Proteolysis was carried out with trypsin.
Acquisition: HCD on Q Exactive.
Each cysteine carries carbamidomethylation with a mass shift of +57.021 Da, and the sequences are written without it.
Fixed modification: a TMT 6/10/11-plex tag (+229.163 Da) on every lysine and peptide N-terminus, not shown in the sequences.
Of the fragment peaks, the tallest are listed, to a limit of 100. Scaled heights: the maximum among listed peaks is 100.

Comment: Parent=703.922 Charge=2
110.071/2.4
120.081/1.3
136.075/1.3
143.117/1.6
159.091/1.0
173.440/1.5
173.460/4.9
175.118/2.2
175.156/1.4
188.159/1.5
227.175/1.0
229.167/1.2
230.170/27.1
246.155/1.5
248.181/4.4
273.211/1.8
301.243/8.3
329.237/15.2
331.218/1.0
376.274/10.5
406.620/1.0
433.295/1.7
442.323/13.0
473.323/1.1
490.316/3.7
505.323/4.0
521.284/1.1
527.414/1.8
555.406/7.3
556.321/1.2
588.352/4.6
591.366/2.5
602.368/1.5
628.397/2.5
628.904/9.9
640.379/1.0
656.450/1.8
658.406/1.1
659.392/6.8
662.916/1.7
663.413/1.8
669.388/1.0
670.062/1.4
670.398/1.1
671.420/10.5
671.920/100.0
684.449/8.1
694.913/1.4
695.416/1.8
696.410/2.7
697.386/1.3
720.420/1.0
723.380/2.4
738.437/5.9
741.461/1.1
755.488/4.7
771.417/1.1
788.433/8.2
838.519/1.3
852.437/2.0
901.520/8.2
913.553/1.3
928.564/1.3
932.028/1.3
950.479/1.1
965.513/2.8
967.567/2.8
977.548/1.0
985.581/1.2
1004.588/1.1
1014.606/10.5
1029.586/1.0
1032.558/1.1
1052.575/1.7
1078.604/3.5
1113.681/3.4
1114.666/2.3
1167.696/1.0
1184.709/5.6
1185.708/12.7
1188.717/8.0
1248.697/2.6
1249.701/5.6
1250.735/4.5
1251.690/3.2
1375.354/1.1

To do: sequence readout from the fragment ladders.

Precursor m/z = 703.922, charge = 2+, neutral mass = 1405.829 Da.

Reading from the C-terminal end, the y series starts at water plus a proton (19.018):
y1 376.274: +357.256 = K(+229.16)
y2 505.323: +129.049 = E
y4 723.380: +218.057 = a gap (could be A + M(+15.99), or M + S, in either order)
y5 852.437: +129.057 = E
y6 965.513: +113.076 = L/I
y7 1078.604: +113.091 = L/I
Whole peptide (MH+) minus the last y ion: 328.23 = V with the terminal +229.16

b series (read from the N-terminus; start 1.007, a proton):
b1 329.237: +328.230 = V with the terminal +229.16
b2 442.323: +113.086 = L/I
b3 555.406: +113.083 = L/I
b4 684.449: +129.043 = E
b5 755.488: +71.039 = A
The gap from the last b ion to the whole peptide (MH+, less water) is 633.34, which corresponds to an unassigned stretch

Across the two ladders, b 755.488 to the complement of y 505.323: 147.03 = M(+15.99)

The assignment is VLIEAM[+15.9949]EK, and calculation gives its mass as 1405.826 Da. The mass differences alone cannot distinguish L from I.

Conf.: high
Ion assignments:
671.92: precursor-CH4SO^2
230.17: intact tag
329.24: b1
442.32: b2
376.27: y1
1014.61: y7-CH4SO
301.24: a1
901.52: y6-CH4SO
788.43: y5-CH4SO
684.45: b4
555.41: b3
659.39: y4-CH4SO
755.49: b5
588.35: y3-CH4SO
505.32: y2
1078.60: y7
965.51: y6
967.57: b7-CH4SO
723.38: y4
852.44: y5
527.41: a3
656.45: a4
695.42: precursor-NH3^2
694.91: precursor-H2O^2
838.52: b6-CH4SO